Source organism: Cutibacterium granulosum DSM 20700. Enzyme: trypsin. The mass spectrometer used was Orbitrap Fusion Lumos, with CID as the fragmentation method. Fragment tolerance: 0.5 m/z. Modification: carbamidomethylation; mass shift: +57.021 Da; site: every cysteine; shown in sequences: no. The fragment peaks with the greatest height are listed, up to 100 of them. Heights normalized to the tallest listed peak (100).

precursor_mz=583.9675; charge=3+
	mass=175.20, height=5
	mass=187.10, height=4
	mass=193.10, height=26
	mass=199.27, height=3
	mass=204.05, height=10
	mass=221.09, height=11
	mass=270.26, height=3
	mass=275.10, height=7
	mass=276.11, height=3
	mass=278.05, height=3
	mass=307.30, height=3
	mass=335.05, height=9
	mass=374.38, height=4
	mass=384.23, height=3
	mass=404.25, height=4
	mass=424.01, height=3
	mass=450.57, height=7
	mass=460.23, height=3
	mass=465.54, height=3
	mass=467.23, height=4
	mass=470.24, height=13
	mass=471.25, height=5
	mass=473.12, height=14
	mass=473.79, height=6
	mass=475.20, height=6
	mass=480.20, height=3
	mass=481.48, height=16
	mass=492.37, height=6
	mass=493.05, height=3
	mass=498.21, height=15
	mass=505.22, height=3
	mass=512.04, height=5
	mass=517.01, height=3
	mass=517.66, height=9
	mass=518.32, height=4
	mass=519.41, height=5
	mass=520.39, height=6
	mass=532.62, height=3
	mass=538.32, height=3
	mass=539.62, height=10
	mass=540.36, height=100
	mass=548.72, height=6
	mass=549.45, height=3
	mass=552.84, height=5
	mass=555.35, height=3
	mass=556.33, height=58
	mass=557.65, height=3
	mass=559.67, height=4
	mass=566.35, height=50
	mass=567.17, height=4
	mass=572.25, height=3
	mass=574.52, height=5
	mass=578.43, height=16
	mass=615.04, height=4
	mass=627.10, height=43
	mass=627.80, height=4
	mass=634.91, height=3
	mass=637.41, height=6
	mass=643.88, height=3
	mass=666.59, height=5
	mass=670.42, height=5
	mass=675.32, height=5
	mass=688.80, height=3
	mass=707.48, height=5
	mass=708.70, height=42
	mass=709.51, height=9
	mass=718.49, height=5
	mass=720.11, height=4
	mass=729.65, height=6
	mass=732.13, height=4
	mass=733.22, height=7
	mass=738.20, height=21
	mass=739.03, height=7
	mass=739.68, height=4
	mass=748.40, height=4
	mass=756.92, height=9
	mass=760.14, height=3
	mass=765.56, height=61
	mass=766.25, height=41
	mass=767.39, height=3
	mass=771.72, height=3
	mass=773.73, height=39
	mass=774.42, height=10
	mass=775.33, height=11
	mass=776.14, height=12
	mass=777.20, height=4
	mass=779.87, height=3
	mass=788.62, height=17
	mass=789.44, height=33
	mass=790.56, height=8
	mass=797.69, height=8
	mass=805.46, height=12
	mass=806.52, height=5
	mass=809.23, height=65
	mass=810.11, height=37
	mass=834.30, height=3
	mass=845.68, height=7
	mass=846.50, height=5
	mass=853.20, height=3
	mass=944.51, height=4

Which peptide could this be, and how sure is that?
- GYNYGVIHLDVDKEK: confident

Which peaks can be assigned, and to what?
404.25 [y3 +KEK] | 519.41 [y4 +D] | 627.10 [y11^2] | 708.70 [y12^2 +Y] | 765.56 [y13^2 +N] | 221.09 [b2 +GY] | 335.05 [b3 +N] | 498.21 [b4 +Y] | 555.35 [b5 +G] | 738.20 [b13^2] | 193.10 [a2] | 470.24 [a4]